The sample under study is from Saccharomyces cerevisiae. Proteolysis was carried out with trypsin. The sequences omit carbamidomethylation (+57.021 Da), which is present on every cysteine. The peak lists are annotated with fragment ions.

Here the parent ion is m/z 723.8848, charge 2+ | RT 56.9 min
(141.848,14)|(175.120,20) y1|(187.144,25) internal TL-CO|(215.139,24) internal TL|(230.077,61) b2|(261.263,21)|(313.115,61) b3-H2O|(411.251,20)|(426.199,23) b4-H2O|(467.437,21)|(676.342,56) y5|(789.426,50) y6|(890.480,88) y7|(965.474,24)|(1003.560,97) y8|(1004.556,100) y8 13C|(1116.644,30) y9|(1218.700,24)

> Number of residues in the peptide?
12 residues long.

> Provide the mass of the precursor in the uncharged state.
A neutral mass of 1445.755 Da follows from (m/z − 1.00728) × 2.

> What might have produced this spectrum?
NDTLLTLLECVR, 0.99

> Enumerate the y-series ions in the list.
y1, y5, y6, y7, y8 and y9.